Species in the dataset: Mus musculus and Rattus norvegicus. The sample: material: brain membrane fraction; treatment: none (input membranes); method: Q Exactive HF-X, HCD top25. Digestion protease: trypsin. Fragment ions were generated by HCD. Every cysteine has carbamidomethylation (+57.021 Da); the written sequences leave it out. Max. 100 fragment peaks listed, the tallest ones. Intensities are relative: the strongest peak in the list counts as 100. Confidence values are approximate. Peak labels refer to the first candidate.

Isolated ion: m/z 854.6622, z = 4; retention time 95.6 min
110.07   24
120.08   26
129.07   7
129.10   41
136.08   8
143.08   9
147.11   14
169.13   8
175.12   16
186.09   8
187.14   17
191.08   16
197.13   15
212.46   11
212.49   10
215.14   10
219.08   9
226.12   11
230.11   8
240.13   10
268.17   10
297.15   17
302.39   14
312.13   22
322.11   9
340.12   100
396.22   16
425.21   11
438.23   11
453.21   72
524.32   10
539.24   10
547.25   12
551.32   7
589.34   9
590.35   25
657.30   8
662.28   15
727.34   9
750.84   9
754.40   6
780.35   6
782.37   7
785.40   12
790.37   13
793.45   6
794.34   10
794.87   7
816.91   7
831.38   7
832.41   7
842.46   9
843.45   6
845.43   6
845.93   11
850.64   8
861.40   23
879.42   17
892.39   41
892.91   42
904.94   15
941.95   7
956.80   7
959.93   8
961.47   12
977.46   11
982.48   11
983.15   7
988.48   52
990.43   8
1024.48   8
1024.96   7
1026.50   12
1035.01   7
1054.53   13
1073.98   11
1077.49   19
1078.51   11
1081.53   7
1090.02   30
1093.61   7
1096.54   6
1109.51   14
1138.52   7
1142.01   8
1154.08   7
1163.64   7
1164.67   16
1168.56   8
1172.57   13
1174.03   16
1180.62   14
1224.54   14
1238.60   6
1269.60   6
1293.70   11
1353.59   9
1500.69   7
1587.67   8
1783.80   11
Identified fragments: immonium H = 110.07; immonium F = 120.08; internal VP-CO = 169.13; y1 = 175.12; internal VP = 197.13; internal PQ = 226.12; internal AVP = 268.17; internal PQA = 297.15; a3 = 312.13; b3-H2O = 322.11; b3 = 340.12; internal PQAV = 396.22; a4 = 425.21; b4 = 453.21; y9(2+) = 539.24; y4 = 547.25; internal PTEVTE = 657.30; y5 = 662.28; y12(2+) = 750.84; b7 = 780.35; y6 = 790.37; y13(2+) = 794.34; b15(2+) = 816.91; y7 = 861.40; b8 = 879.42; y15(2+) = 892.39; y15(2+) 13C = 892.91; y16(2+) = 941.95; y17(2+) = 977.46; y26(3+) = 988.48; y8 = 990.43; y9 = 1077.49; y9 13C = 1078.51; y19-NH3(2+) = 1081.53; y19(2+) = 1090.02; b20(2+) = 1096.54; b10 = 1109.51; y20(2+) = 1154.08; y10 = 1224.54; b23-NH3(2+) = 1269.60; y11 = 1353.59; y12 = 1500.69; y13 = 1587.67; y15 = 1783.80
What it could be:
#1 S(+27.99)SHLPTEVTEKPQAVPVSFEFSEAKDENER, probability 30%
#2 SS(+27.99)HLPTEVTEKPQAVPVSFEFSEAKDENER, probability 30%
#3 (+27.99)-SSHLPTEVTEKPQAVPVSFEFSEAKDENER, probability 25%
The doubt is over which residue is modified.
From protein: Microtubule-associated protein 1B (Map1b, P14873)
Protein positions: 1340-1369
Species: Mus musculus